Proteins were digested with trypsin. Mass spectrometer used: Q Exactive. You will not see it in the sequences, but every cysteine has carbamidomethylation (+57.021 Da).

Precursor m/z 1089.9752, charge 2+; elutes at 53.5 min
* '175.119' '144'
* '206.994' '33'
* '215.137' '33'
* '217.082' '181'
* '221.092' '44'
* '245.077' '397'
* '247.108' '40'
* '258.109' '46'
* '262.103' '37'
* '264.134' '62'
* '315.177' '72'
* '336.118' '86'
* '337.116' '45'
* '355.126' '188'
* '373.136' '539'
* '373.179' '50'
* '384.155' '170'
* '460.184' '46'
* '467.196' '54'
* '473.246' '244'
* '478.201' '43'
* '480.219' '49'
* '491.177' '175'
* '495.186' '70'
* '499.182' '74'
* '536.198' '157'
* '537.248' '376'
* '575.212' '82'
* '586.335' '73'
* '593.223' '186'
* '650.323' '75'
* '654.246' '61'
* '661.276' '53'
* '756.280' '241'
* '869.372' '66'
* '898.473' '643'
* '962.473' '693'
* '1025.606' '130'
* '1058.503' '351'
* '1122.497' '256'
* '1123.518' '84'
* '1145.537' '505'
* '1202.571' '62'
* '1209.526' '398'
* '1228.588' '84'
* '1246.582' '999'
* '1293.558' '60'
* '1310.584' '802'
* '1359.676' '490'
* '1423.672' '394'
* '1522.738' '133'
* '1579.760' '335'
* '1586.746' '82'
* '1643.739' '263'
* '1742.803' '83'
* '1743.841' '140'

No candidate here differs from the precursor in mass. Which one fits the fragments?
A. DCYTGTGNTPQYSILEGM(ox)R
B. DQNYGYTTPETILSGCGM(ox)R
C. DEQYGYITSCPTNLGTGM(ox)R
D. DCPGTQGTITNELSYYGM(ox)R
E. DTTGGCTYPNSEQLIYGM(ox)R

Candidate C, DEQYGYITSCPTNLGTGM(ox)R. Compare the matched b and y ions: 1 for A, 1 for B, 17 for C, 1 for D and 2 for E.

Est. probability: 99%
Fragment ions: 1246.582: y_12-CH4SO; 1310.584: y_12; 962.473: y_9; 898.473: y_9-CH4SO; 373.136: b_3; 1145.537: y_11-CH4SO; 1359.676: y_13-CH4SO; 1209.526: y_11; 245.077: b_2; 1423.672: y_13; 537.248: y_5; 1058.503: y_10-CH4SO; 1579.760: y_15-CH4SO; 1643.739: y_15; 1122.497: y_10; 473.246: y_5-CH4SO; 756.280: b_6; 355.126: b_3-H2O; 593.223: b_5; 217.082: a_2; 384.155: internal YGY; 536.198: b_4; 175.119: y_1; 1522.738: y_14-CH4SO; 575.212: b_5-H2O; 1586.746: y_14; 650.323: y_6; 586.335: y_6-CH4SO; 315.177: y_3-CH4SO; 869.372: b_7; 1293.558: y_12-NH3; 480.219: y_4; 258.109: internal EQ; 221.092: internal YG